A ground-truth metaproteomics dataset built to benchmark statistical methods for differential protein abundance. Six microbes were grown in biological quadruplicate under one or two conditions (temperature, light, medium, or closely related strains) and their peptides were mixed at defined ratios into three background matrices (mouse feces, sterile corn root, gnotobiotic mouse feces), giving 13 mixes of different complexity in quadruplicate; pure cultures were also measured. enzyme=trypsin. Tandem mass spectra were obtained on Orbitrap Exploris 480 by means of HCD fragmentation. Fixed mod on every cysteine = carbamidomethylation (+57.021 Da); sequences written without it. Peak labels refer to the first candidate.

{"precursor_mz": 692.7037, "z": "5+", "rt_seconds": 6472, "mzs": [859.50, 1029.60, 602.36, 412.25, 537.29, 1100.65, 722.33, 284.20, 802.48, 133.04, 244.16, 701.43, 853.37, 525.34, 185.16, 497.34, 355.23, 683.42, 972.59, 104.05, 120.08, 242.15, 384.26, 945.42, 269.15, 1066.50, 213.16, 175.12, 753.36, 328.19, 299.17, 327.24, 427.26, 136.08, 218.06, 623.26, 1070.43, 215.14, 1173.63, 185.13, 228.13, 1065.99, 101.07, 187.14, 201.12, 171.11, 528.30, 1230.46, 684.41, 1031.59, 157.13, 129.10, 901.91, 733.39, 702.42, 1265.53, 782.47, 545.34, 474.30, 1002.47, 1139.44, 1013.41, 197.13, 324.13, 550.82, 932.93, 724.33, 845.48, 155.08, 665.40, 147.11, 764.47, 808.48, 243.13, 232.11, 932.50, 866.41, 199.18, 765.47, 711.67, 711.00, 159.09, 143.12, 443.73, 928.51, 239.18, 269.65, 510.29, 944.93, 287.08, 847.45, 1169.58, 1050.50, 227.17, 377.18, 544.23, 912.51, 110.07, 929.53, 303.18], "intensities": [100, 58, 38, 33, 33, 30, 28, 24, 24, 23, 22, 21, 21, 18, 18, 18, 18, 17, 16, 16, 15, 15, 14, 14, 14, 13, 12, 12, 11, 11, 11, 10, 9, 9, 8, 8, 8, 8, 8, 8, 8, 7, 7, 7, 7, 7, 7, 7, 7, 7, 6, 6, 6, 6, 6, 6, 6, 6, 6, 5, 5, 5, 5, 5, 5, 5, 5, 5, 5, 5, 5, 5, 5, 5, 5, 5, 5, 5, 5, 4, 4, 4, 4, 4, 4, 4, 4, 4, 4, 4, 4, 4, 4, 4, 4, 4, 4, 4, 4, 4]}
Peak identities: 175.12 y1 +R, 303.18 y2 +Q, 537.29 y4 +PH, 269.15 y4++, 753.36 y6 +TD, 377.18 y6++, 901.91 y15++, 945.42 y16++ +S, 1065.99 y19++ +GAL, 711.00 y19+++, 324.13 b3 +DAH, 623.26 b6 +PMA, 722.33 b7 +V, 853.37 b8 +M, 1013.41 b9 +C, 1070.43 b10 +G, 1230.46 b11 +C, 228.13 int(VGA), 242.15 int(GAL), 101.07 imm. Q, 104.05 imm. M, 110.07 imm. H, 120.08 imm. F, 133.04 imm. C(cam), 136.08 imm. Y, 1066.50 y19++ M+1
Top hit: DAHPMAVMCGCVGALSAFYHDSTDITDPHQR
Certainty: fairly confident, 90%
Could also be: nothing close
Mass error: -2.3 ppm
Intensity explained: 27%
Observed mass: 3458.482 Da
Likely co-fragmented peptide: IGIAGLGTVGASLVR, 2+, precursor 692.42. Ions: 171.11 b2, 284.20 b3, 355.23 b4, 412.25 b5, 474.30 y4, 525.34 b6, 545.34 y5, 602.36 y6, 701.43 y7, 802.48 y8, 859.50 y9, 1029.60 y11, 1100.65 y12